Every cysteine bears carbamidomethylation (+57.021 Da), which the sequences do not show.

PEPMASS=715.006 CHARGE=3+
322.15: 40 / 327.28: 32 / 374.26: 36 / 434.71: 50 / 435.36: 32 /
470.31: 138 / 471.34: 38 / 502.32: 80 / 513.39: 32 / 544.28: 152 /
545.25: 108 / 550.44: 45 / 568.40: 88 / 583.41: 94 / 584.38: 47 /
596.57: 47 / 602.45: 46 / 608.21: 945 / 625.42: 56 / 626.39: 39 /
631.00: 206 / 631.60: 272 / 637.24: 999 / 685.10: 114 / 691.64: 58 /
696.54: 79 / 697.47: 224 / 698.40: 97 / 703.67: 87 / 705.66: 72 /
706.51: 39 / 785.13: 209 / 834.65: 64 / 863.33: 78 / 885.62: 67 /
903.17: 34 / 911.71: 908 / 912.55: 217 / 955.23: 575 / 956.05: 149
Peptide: AYSPGVAEPCKDIHEDINK [fairly confident, 90%]
PTMs: only the fixed ones | Share of listed intensity explained: 60% | Bonds covered: 7 of 18 | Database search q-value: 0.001 | Cleavage: one end was not made by the enzyme | Order not fixed by the main ion series: A1-Y2, P4-G5, A7-E8, P9-D12, I13-D16, I17-K19
Marked peaks: 322.15 (b3); 374.26 (y3); 434.71 (y7++); 608.21 (y16+++); 637.24 (y17+++); 685.10 (y11++); 785.13 (y13++); 834.65 (y14++); 885.62 (b16++); 911.71 (y16++); 955.23 (y17++)

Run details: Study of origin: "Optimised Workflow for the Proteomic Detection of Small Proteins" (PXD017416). Organism(s): Bacillus subtilis subsp. subtilis str. 168. The sample: strain: 168 trp+; material: cells (intracellular proteins); extract: Arg-C digest; method: LTQ Orbitrap Elite, CID. Fragmentation | CID. Low-resolution MS/MS; allow 0.5 m/z on fragment masses.